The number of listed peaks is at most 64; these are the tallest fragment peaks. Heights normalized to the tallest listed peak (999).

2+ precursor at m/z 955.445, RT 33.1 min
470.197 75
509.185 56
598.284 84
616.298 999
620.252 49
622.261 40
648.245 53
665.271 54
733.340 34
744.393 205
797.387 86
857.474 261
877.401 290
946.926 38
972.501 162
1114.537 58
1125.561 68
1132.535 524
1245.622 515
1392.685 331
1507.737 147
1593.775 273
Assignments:
int. C[+57.0215]SNF 509.185
y(6)-H2O+ 598.284
y(6)+ 616.298
b(6)-NH3+ 648.245
b(6)+ 665.271
y(7)+ 744.393
y(14)++ 797.387
y(8)+ 857.474
y(15)++ 877.401
prec-NH3++ 946.926
y(9)+ 972.501
y(10)-H2O+ 1114.537
y(10)+ 1132.535
y(11)+ 1245.622
y(12)+ 1392.685
y(14)+ 1593.775
Proposed sequence: GVC[+57.0215]SNFLC[+57.0215]DLKPGDEAK
Match confidence: very strong, 99%
Elemental formula: C80H128N22O28S2 | Monoisotopic mass: 1908.8710 Da | Matched intensity: 91% | Cleavages seen: 9 of 16 | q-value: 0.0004 | Precursor neutral mass: 1908.875 Da | Order taken from the database: G1-V2, S4-N5, P12-K17

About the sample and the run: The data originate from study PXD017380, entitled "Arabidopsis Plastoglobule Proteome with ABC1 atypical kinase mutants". The sample was obtained from Arabidopsis thaliana. Sample conditions: strain: Col-0; time: 2.5 weeks growth; medium: soil, 16 hour photoperiod. Digestion protease: trypsin. Acquired on Q Exactive.